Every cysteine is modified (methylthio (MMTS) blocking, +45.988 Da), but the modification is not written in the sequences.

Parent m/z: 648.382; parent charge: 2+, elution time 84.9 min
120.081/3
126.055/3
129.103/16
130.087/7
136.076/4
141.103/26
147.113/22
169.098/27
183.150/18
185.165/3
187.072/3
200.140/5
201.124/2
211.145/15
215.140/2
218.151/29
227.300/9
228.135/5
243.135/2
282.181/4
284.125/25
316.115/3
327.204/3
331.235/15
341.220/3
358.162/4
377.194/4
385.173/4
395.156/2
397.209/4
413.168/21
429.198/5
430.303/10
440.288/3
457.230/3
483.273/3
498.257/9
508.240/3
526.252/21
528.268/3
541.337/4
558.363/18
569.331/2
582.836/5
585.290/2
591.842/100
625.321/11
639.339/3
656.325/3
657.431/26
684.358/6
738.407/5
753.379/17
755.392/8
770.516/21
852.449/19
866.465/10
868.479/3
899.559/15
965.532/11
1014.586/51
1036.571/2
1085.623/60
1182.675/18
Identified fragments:
y1 +K	147.11
y2 +A	218.15
y3 +I	331.24
y4 +V	430.30
y5 +Q	558.36
y6 +V	657.43
y7 +L	770.52
y8 +E	899.56
y9 +D	1014.59
y10 +A	1085.62
y11 +P	1182.68
y11^2	591.84
b2 +IP	211.15
b3 +A	282.18
b4 +D	397.21
b5 +E	526.25
b6 +L	639.34
b7 +V	738.41
b8 +Q	866.47
b9 +V	965.53
y1-H2O	129.10
y1-NH3	130.09
y2-H2O	200.14
y2-NH3	201.12
y5-NH3	541.34
y11-H2O^2	582.84
b5-H2O	508.24
a2	183.15
a5	498.26
PA-CO internal	141.10
PA internal	169.10
AD internal	187.07
EL-CO internal	215.14
VQ internal	228.14
EL internal	243.14
PAD internal	284.13
ADE internal	316.12
VQV internal	327.20
LVQ internal	341.22
DEL internal	358.16
PADE internal	413.17
ADEL internal	429.20
LVQV internal	440.29
DELV internal	457.23
PADELV internal	625.32
Interpretation: IPADELVQVIAK
Certainty: confident
Could also be: none
Modifications: none; Elemental formula: C59H102N14O18; Monoisotopic mass: 1294.7497 Da; Intensity explained: 87%; Backbone bonds with an ion: 11 of 11; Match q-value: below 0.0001; Precursor neutral mass: 1294.749 Da; Residues whose order the peaks leave open: none

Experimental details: Sample origin: Arabidopsis thaliana. Sample details: strain: Col-0; material: seedlings, 7-day-old; extract: streptavidin pull-down of biotinylated proteins, on-bead trypsin digest. Digestion: trypsin. Note that the data were acquired on Orbitrap Exploris 480 with HCD fragmentation.